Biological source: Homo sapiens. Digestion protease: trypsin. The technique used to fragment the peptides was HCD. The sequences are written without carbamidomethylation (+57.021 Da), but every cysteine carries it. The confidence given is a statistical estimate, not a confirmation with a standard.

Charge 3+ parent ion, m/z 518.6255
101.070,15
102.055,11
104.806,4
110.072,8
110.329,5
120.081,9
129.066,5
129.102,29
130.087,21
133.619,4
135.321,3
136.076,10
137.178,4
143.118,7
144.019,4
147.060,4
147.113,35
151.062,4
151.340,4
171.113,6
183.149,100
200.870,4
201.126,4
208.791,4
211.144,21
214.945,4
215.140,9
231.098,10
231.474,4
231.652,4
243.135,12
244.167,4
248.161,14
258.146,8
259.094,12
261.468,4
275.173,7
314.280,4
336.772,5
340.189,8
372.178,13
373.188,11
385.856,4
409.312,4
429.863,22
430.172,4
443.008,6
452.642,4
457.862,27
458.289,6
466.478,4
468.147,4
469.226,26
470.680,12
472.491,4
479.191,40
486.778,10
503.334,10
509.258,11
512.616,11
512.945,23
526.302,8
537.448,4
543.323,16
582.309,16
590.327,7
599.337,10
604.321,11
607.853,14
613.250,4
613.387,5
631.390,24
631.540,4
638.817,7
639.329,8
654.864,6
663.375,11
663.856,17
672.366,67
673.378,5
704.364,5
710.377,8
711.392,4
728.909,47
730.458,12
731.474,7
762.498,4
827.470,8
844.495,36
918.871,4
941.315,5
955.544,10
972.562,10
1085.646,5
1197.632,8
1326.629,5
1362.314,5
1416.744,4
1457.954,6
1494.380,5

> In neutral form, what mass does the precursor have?
By the relation M = (m/z − 1.00728) × 3, M is 1552.855 Da.

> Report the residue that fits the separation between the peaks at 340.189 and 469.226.
Here the gap is 129.037, a match for glutamate (E) with its residue mass of 129.043.

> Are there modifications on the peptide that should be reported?
None.

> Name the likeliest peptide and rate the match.
1) PIEELQNVQRVTK, probability 0.99

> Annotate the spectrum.
147.113 [y1] | 248.161 [y2] | 503.334 [y4] | 631.390 [y5] | 730.458 [y6] | 844.495 [y7] | 972.562 [y8] | 486.778 [y8 2+] | 1085.646 [y9] | 543.323 [y9 2+] | 607.853 [y10 2+] | 672.366 [y11 2+] | 728.909 [y12 2+] | 211.144 [b2] | 340.189 [b3] | 469.226 [b4] | 582.309 [b5] | 710.377 [b6] | 604.321 [b10 2+] | 129.102 [y1-H2O] | 130.087 [y1-NH3] | 613.387 [y5-H2O] | 827.470 [y7-NH3] | 955.544 [y8-NH3] | 599.337 [y10-NH3 2+] | 663.375 [y11-H2O 2+] | 663.856 [y11-NH3 2+] | 183.149 [a2] | 512.616 [precursor-H2O 3+] | 512.945 [precursor-NH3 3+] | 201.126 [internal-VT] | 215.140 [internal-IE-CO] | 231.098 [internal-EE-CO] | 243.135 [internal-IE] | 259.094 [internal-EE] | 372.178 [internal-IEE] | 101.070 [Q immonium] | 102.055 [E immonium]

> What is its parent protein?
Normal mucosa of esophagus-specific gene 1 protein (NMES1, Q9C002), residues 71 to 83.